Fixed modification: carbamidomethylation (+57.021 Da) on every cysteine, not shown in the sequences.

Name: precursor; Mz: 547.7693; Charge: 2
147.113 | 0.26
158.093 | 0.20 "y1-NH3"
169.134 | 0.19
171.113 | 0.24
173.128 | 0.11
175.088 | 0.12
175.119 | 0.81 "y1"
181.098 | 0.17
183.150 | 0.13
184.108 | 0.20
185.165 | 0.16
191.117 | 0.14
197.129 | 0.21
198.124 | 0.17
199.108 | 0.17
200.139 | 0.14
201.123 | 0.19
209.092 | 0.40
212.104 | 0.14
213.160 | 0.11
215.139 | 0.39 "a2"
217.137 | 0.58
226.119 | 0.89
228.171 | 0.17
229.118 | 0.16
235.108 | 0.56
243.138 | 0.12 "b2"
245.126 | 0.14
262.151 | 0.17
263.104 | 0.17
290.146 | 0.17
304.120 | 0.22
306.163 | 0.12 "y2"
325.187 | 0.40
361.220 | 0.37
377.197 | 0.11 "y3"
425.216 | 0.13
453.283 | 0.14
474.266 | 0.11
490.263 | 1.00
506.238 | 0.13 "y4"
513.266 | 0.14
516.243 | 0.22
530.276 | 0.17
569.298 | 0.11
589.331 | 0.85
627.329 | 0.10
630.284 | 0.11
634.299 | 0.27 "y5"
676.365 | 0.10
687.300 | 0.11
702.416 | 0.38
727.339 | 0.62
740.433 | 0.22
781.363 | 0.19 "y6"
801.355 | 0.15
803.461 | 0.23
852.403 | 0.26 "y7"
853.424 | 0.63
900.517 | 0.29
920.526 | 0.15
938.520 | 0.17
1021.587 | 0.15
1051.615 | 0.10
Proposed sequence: ELAFQEAMR
P(correct): 0.99
Mass error: +1.3 ppm
Matched intensity: 16%
Cleavages seen: 7 of 8
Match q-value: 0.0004
Residues whose order the peaks leave open: E1-L2
Probably co-isolated: KVPQVSTPTLVEVSR (3+, m/z 547.32): b2 228.171, y2 262.151, y3 361.220, b4 453.283, y4 490.263, y5 589.331, y6 702.416, b7 740.433, y7 803.461, y8 900.517, b10 1051.615

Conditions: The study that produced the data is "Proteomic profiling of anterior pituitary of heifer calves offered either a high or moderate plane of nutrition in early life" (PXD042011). Sample organism: Bos taurus. Sample conditions: material: anterior pituitary; time: 21 weeks of age. Protein cleavage by trypsin. Instrument and fragmentation method: Q Exactive HF, HCD.